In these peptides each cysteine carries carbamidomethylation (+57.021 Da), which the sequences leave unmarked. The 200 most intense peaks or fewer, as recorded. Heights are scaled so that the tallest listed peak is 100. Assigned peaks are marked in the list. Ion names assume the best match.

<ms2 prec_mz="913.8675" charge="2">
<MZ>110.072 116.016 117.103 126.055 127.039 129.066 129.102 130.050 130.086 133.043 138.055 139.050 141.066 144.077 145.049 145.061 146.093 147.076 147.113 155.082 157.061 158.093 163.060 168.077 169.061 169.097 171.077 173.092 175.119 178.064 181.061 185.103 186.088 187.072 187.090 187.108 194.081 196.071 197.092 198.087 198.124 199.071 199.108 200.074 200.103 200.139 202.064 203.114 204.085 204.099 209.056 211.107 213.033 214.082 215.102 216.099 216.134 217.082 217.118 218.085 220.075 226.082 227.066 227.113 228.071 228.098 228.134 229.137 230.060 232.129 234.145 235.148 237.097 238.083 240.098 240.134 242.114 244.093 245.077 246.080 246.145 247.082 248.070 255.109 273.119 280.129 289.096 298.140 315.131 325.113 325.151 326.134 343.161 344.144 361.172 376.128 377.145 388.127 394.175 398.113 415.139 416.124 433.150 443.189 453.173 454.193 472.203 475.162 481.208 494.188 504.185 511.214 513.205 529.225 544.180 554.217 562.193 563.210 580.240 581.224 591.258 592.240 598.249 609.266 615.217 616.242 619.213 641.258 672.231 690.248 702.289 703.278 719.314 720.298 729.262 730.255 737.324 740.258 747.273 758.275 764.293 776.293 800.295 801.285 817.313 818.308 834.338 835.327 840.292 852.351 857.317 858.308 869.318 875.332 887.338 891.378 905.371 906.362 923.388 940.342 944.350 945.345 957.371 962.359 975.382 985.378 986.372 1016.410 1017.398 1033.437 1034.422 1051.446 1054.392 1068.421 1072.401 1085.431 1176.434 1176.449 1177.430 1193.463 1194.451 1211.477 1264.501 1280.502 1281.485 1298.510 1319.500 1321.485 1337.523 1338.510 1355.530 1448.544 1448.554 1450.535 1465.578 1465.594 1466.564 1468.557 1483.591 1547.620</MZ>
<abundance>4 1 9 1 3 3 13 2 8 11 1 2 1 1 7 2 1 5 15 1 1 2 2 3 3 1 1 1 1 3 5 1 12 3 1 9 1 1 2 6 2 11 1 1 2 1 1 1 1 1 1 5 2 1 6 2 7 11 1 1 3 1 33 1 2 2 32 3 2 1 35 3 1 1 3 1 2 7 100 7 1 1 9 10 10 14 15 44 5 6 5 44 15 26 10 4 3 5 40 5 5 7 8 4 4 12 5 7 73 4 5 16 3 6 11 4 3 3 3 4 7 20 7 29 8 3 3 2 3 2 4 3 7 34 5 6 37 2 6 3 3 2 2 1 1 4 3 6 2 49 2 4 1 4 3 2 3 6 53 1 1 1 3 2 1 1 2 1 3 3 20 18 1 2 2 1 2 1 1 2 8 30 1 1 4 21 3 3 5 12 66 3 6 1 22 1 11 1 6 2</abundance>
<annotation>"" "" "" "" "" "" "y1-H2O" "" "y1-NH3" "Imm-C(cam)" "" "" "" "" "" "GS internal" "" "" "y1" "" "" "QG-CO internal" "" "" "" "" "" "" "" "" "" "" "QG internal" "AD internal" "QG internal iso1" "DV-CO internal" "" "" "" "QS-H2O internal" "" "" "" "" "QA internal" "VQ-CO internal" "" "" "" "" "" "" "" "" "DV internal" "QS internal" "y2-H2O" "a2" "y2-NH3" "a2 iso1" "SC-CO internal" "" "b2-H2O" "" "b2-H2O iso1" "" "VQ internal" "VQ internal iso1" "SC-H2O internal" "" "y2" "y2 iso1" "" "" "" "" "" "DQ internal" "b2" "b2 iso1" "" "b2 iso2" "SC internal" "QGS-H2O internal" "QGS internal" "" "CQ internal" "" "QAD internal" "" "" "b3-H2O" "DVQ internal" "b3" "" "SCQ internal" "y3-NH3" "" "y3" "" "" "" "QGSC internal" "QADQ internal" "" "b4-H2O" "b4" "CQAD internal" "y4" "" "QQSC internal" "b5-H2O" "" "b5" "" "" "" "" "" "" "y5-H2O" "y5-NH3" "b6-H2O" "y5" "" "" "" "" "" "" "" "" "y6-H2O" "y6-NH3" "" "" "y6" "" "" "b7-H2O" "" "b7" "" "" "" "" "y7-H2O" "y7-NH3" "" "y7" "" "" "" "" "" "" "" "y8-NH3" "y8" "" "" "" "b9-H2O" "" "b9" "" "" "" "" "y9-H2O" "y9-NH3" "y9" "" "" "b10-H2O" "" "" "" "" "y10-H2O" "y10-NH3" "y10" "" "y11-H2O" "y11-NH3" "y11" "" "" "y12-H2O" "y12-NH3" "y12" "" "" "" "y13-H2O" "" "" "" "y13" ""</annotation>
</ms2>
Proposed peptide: EDVQGSCQADQQSCSK - 99%
Modifications: only the fixed ones; Molecular formula: C68H111N23O32S2; Calculated mass: 1825.7207 Da; Precursor mass error: -0.1 ppm; Bonds covered: 14 of 15; Observed mass: 1825.720 Da; Order taken from the database: E1-D2

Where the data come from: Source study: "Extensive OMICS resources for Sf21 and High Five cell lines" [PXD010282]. The study covers Spodoptera frugiperda and Trichoplusia ni. Sample details: strain: Sf21; material: cells; extract: tryptic peptides, high pH reversed-phase prefractionated; method: MaxQuant Andromeda peak list, HCD FTMS. The protease used was trypsin. Note that fragments of known charge are reported as if singly charged.